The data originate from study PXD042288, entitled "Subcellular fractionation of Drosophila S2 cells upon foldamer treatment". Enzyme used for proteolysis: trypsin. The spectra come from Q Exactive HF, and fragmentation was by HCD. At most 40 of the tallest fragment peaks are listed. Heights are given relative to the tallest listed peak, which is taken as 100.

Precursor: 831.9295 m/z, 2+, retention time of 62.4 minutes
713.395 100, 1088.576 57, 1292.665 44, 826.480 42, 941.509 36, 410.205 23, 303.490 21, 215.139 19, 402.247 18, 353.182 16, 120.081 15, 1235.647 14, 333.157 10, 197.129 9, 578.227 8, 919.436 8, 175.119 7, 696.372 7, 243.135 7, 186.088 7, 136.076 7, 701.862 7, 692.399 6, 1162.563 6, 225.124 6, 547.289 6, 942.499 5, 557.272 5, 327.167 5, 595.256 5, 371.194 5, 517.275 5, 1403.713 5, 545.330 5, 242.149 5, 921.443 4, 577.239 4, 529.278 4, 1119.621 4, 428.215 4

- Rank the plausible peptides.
  EIQGFFDIPVDNLR
Estimated probability: 0.99
Other candidates: none

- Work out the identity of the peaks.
  120.08 is imm F, 175.12 is y1, 186.09 is int QG, 197.13 is int PV, 215.14 is a2, 225.12 is b2-H2O, 242.15 is int IQ, 243.14 is b2, 333.16 is int QGF, 353.18 is b3-H2O, 371.19 is b3, 402.25 is y3, 410.21 is b4-H2O, 428.22 is b4, 517.28 is y4, 557.27 is b5-H2O, 696.37 is y6-NH3, 701.86 is y12-H2O++, 713.40 is y6, 826.48 is y7, 941.51 is y8, 1088.58 is y9, 1235.65 is y10, 1292.67 is y11